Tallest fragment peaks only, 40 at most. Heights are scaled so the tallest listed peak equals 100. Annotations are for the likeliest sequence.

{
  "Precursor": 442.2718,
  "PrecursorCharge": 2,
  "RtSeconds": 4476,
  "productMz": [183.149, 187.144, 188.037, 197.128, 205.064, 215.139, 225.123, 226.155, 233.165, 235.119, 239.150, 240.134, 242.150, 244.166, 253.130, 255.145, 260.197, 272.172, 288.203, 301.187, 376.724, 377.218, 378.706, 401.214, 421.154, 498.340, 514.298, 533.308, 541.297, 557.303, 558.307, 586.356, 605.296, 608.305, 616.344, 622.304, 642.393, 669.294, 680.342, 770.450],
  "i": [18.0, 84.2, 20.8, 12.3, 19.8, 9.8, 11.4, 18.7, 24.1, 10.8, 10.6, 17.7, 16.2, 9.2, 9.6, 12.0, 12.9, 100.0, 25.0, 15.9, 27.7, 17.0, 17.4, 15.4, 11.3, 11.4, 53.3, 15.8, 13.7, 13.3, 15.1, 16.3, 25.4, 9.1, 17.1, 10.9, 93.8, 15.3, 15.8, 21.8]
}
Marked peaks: y2 = 272.17, y3 = 401.21, y4 = 514.30, y5 = 642.39, y6 = 770.45, b2 = 242.15, y2-NH3 = 255.15, y6-H2O^2+ = 376.72, y6-NH3^2+ = 377.22, b2-NH3 = 225.12, b4-H2O^2+ = 233.17
Suggested sequence: IQKIEPR
Estimated confidence: very high
Chemical formula: C39H70N12O11 | Share of listed intensity explained: 44% | Bonds covered: 5 of 6 | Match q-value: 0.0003 | Taxon: Chlorobaculum tepidum | Specificity: one end was not made by the enzyme | Order taken from the database: P6-R7

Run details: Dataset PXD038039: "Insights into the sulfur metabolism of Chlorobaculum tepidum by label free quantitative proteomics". The sample analysed here came from Chlorobaculum tepidum TLS. Experimental condition: material: whole cell lysate; time: 40 hours post incubation. The peptides result from digestion with trypsin. Precursors were fragmented using HCD.